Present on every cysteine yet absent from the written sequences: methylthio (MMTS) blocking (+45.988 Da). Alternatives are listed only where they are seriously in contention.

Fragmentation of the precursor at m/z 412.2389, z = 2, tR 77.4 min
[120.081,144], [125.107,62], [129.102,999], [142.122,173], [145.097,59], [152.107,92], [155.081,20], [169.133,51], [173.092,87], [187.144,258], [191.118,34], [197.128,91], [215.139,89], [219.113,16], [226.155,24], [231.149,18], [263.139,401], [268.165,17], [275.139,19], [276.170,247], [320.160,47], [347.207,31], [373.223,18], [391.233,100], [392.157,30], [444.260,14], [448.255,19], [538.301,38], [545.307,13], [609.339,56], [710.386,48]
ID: LTAFKPF, 99%
Modified residues: none | Monoisotopic mass: 822.4640 Da | Intensity explained: 41% | Bonds covered: 5 of 6 | Precursor neutral mass: 822.463 Da | Peptide ends: one end was not made by the enzyme
Peak assignments:
[120.081,144] (imm(F)), [125.107,62] (n/a), [129.102,999] (n/a), [142.122,173] (n/a), [145.097,59] (n/a), [152.107,92] (n/a), [155.081,20] (n/a), [169.133,51] (n/a), [173.092,87] (n/a), [187.144,258] (a2), [191.118,34] (n/a), [197.128,91] (b2-H2O), [215.139,89] (b2), [219.113,16] (n/a), [226.155,24] (n/a), [231.149,18] (n/a), [263.139,401] (y2), [268.165,17] (b3-H2O), [275.139,19] (n/a), [276.170,247] (n/a), [320.160,47] (internal TAF), [347.207,31] (internal AFK), [373.223,18] (y3-H2O), [391.233,100] (y3), [392.157,30] (n/a), [444.260,14] (internal AFKP), [448.255,19] (internal TAFK), [538.301,38] (y4), [545.307,13] (n/a), [609.339,56] (y5), [710.386,48] (y6)

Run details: The sample was prepared from Marchantia polymorpha. Protease: trypsin. Measured on Orbitrap Exploris 480 (HCD).